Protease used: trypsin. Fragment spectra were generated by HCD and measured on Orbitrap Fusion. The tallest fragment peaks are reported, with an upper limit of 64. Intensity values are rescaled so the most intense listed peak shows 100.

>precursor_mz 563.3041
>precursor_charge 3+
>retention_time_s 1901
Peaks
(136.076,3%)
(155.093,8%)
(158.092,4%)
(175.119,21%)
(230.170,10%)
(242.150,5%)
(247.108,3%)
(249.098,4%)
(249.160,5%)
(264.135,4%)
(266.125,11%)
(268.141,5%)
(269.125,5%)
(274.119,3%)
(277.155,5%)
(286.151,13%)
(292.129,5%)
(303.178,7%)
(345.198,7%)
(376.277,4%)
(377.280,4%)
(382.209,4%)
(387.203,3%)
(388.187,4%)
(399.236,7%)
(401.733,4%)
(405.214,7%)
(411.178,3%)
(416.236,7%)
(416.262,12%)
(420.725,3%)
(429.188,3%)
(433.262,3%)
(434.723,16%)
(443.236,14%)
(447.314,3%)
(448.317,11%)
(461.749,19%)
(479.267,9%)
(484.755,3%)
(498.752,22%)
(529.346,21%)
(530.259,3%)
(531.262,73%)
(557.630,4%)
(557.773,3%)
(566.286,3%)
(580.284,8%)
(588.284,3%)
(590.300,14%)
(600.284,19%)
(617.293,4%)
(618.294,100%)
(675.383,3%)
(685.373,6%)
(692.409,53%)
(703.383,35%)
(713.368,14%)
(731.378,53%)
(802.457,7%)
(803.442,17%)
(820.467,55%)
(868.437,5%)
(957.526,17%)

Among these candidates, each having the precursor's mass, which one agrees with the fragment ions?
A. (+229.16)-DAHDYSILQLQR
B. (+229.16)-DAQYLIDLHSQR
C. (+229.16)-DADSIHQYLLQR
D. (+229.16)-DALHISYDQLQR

Candidate C. Matched b and y ions by option: 6 for A, 5 for B, 17 for C and 5 for D.

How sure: 99%
Peak identities: {"136.08": "immonium Y", "158.09": "y1-NH3+", "175.12": "y1+", "230.17": "intact tag", "242.15": "internal-LQ", "249.16": "internal-YL-CO", "264.14": "internal-QY-CO", "266.13": "internal-HQ", "277.16": "internal-YL", "286.15": "y2-NH3+", "292.13": "internal-QY", "303.18": "y2+", "345.20": "b1+", "399.24": "y3-NH3+", "405.21": "internal-QYL", "416.24": "b2+", "416.26": "y3+", "429.19": "internal-HQY", "434.72": "b6++", "479.27": "y7++", "498.75": "b7++", "529.35": "y4+", "531.26": "b3+", "557.63": "parent-NH3+++", "580.28": "b8++", "590.30": "a4+", "600.28": "b4-H2O+", "618.29": "b4+", "675.38": "y5-NH3+", "692.41": "y5+", "703.38": "a5+", "713.37": "b5-H2O+", "731.38": "b5+", "803.44": "y6-NH3+", "820.47": "y6+", "868.44": "b6+", "957.53": "y7+"}